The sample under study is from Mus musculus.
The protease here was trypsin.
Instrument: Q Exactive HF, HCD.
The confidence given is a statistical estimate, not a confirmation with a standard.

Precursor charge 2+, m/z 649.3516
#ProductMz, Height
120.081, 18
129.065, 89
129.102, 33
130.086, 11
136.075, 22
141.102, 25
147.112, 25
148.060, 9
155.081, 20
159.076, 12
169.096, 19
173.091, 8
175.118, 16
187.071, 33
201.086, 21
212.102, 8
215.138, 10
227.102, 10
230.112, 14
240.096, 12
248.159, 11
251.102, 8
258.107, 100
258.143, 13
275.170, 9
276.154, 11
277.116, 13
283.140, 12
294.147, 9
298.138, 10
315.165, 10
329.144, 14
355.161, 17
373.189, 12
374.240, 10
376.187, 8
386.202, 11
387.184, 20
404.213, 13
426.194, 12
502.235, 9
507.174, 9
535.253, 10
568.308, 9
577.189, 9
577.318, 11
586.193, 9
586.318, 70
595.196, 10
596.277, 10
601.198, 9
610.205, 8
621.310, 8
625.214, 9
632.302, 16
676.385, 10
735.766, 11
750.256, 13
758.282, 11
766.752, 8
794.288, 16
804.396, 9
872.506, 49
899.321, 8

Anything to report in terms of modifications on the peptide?
No.

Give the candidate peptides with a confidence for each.
APEQPVVTEVTK
Match confidence: 0.99

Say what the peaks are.
y1-H2O	129.102
y1-NH3	130.086
a2	141.102
y1	147.112
b2	169.096
y2	248.159
b3	298.138
b4	426.194
y5	577.318
y6	676.385
y8	872.506

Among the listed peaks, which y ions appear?
y1, y2, y5, y6 and y8.

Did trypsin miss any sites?
Missed sites: 0.

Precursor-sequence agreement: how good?
The m/z should be 649.3535 in theory, so the error is -3.0 ppm.

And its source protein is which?
Titin (Ttn, A2ASS6), residues 18803 to 18814.